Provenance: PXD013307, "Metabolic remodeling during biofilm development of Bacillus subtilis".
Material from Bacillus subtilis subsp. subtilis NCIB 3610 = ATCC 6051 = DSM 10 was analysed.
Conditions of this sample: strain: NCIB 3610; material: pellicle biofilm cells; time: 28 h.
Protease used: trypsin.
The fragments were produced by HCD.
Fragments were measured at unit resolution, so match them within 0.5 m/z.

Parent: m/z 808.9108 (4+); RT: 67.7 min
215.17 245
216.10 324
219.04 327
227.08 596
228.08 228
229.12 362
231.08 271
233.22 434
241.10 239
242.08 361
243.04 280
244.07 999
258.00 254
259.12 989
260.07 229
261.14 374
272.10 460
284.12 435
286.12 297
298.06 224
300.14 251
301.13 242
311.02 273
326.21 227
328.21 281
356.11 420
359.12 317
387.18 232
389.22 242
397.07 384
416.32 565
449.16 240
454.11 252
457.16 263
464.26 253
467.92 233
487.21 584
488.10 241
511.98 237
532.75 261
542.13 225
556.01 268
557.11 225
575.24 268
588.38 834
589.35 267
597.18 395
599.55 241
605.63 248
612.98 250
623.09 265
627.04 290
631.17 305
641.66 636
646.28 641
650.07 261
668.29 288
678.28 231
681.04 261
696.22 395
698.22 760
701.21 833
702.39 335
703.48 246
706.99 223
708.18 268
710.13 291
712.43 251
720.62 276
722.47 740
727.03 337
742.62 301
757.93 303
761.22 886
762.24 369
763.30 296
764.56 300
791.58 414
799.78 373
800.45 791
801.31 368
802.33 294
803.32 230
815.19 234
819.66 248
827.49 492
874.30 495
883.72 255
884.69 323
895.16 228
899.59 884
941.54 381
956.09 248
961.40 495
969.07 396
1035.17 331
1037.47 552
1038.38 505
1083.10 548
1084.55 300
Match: EELPEEWKLDGLVDLINTTYLDEGALEK
How sure: 90%
Mods: none | Monoisotopic mass: 3231.6075 Da | Precursor error: +2.0 ppm | Explained intensity: 11% | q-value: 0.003 | Species: Bacillus subtilis | Residues whose order the peaks leave open: E1-D14, L15-T19, E23-A25, L26-K28
Fragment ions:
- 241.10: b2-H2O
- 389.22: y3
- 646.28: y6
- 761.22: y7
- 762.24: y7 isotope
- 827.49: b14²⁺
- 874.30: y8
- 1037.47: y9